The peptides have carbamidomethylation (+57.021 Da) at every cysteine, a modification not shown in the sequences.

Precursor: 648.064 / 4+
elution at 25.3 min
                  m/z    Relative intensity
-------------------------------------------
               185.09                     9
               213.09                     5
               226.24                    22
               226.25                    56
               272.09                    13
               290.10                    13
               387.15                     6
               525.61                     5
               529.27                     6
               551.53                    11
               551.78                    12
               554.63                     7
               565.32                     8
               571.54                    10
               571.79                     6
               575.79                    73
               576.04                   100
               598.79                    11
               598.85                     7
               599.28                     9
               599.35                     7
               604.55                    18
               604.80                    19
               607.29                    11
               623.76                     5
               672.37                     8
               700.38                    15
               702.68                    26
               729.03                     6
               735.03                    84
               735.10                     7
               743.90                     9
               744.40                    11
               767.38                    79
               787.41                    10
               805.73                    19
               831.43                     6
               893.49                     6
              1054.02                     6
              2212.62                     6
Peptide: SSDPPPSSSSSSSGNVVHHVKPAGER
ID confidence: good, 90%
Mods: none
Molecular formula: C106H169N35O41
Calculated mass: 2588.2215 Da
Explained intensity: 66%
Neutral mass: 2588.227 Da
Order taken from the database: P6-S11, G14-V16, V17-H18, H19-K21, P22-R26
Annotation:
y5 529.27
y8 +HVK 893.49
y10(2+) +VH 565.32
y13(2+) +GNV 700.38
y14(2+) +S 743.90
y15(2+) +S 787.41
y21(3+) 702.68
y22(3+) +P 735.03
y23(3+) +P 767.38
y23(4+) 575.79
y24(4+) +D 604.55
b3 +SSD 290.10
b4 +P 387.15
b3-18 272.09
y23(4+) iso1 576.04
y24(4+) iso1 604.80
y14(2+) iso1 744.40

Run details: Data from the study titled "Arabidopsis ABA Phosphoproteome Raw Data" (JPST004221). Species of origin: Arabidopsis thaliana. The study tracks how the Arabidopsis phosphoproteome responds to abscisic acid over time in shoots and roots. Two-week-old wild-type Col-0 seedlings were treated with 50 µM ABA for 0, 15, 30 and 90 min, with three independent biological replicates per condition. Sample details: strain: Col-0; genotype: wild type; material: root; treatment: abscisic acid (ABA); dose: 50 µM; time: 0 min; extract: phosphopeptide enrichment (HAMMOC). The protease used was trypsin. Precursors were fragmented using HCD; instrument: Q Exactive.